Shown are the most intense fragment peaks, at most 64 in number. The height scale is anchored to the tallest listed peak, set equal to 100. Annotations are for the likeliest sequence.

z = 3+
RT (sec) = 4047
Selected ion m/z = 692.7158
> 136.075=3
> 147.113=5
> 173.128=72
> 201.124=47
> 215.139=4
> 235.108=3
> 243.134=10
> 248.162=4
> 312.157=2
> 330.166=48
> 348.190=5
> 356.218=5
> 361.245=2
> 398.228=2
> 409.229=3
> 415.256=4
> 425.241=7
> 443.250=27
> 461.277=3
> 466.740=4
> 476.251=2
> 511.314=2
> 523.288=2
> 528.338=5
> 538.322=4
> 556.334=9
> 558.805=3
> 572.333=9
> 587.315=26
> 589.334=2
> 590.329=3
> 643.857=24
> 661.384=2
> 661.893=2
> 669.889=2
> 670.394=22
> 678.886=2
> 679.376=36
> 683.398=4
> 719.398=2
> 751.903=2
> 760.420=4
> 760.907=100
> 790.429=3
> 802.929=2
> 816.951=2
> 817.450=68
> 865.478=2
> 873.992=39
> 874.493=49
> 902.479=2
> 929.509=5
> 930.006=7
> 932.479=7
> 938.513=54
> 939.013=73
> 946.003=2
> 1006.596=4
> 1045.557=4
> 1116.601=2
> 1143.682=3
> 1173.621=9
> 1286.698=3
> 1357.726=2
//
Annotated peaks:
* 147.113 = y1 +K
* 248.162 = y2 +T
* 361.245 = y3 +L
* 817.450 = y7
* 409.229 = y7^2
* 932.479 = y8 +N(deam)
* 466.740 = y8^2
* 1045.557 = y9 +L
* 523.288 = y9^2
* 1116.601 = y10 +A
* 558.805 = y10^2
* 1173.621 = y11 +G
* 587.315 = y11^2
* 1286.698 = y12 +L
* 643.857 = y12^2
* 679.376 = y13^2 +A
* 760.907 = y14^2 +Y
* 873.992 = y16^2 +LL
* 938.513 = y17^2 +E
* 201.124 = b2 +SL
* 330.166 = b3 +E
* 443.250 = b4 +L
* 556.334 = b5 +L
* 719.398 = b6 +Y
* 790.429 = b7 +A
* 751.903 = y14-H2O^2
* 865.478 = y16-NH3^2
* 929.509 = y17-H2O^2
* 930.006 = y17-NH3^2
* 312.157 = b3-H2O
* 425.241 = b4-H2O
* 538.322 = b5-H2O
* 173.128 = a2
* 415.256 = a4
* 528.338 = a5
* 215.139 = internal LT
* 235.108 = internal YA
* 243.134 = internal LE
* 348.190 = internal LYA
* 356.218 = internal LEL
* 461.277 = internal LLYA
* 136.075 = immonium Y
* 874.493 = y16^2 iso1
* 939.013 = y17^2 iso1
Match: SLELLYALGALN(deam)NRGELTK (70%) / SLELLYALGALNN(deam)RGELTK (25%)
Source protein: Pre-mRNA-splicing factor ATP-dependent RNA helicase-like protein cdc28 (cdc28, Q10752) | Protein's organism: Schizosaccharomyces pombe | Measured neutral mass: 2075.126 Da

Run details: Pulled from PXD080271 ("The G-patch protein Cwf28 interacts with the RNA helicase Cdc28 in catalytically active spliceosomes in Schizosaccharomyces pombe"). Organism of origin: Schizosaccharomyces pombe. Experimental condition: strain: h- cwf28-TAP::KanMX4; genotype: Cwf28 C-terminally TAP-tagged; material: tandem affinity purification eluate from cells; treatment: bait: Cwf28-TAP; medium: YE + 5S, 32 °C; extract: tandem affinity purification, tryptic digest. Digestion protease: trypsin. Which instrument and fragmentation? LTQ Orbitrap Elite and HCD.